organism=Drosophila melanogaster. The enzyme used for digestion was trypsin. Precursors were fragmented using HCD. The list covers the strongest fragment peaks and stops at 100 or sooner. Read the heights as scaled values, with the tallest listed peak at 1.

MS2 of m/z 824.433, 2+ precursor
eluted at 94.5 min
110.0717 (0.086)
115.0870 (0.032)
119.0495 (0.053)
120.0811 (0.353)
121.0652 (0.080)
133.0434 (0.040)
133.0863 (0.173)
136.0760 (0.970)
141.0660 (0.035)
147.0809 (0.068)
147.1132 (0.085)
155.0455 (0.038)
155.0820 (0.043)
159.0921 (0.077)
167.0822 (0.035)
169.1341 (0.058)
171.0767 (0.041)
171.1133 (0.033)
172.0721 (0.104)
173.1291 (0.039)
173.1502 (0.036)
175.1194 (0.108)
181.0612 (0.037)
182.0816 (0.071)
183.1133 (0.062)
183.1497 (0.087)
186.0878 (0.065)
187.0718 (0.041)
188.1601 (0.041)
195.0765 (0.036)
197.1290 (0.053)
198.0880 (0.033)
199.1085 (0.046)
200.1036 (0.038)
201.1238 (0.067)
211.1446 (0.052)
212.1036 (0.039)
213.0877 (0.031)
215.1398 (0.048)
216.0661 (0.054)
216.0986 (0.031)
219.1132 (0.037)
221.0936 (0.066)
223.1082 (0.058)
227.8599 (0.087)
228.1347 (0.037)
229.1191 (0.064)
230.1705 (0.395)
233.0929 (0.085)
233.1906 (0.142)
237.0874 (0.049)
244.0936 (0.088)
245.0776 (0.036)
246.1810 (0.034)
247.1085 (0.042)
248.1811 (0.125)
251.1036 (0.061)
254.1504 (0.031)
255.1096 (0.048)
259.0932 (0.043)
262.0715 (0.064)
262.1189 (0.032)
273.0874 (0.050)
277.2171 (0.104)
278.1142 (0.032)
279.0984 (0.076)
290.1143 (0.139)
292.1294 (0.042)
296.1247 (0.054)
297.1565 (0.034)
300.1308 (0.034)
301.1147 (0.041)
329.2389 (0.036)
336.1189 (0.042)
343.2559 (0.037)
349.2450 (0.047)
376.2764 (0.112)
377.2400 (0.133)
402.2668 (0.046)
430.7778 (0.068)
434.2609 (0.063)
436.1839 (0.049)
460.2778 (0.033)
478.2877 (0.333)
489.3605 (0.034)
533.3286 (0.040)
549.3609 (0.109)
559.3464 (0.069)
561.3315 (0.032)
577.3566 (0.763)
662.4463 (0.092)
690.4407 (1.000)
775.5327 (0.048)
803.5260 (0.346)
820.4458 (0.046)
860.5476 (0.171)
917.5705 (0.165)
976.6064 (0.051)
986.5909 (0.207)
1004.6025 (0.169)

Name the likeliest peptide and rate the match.
#1 (tmt)-FTVIIGGSYGAGNY (prob. 0.99)

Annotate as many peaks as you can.
b4 at 690.4407; immonium Y at 136.0760; b3 at 577.3566; tag ion at 230.1705; immonium F at 120.0811; b5 at 803.5260; b2 at 478.2877; b8-H2O at 986.5909; b6 at 860.5476; b8 at 1004.6025; b7 at 917.5705; b1 at 377.2400; a3 at 549.3609; GN internal at 172.0721; a4 at 662.4463; SY-H2O internal at 233.0929; y2-NH3 at 279.0984; y1 at 182.0816; b3-H2O at 559.3464; TV internal at 201.1238; YG internal at 221.0936; GAG internal at 186.0878; TV-H2O internal at 183.1133; SY internal at 251.1036; SY-CO internal at 223.1082; y2 at 296.1247; a8 at 976.6064; a5 at 775.5327; a1 at 349.2450; YGA internal at 292.1294; y3-NH3 at 336.1189; TV-CO internal at 173.1291; IGG internal at 228.1347; GAGN internal at 300.1308; b2-H2O at 460.2778; IG internal at 171.1133; y2-H2O at 278.1142

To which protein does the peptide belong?
Probable methylcrotonoyl-CoA carboxylase beta chain, mitochondrial (Mccc2, Q9V9A7), residues 452 to 465.

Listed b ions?
b1, b2, b3, b4, b5, b6, b7 and b8.

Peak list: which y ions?
y1 and y2.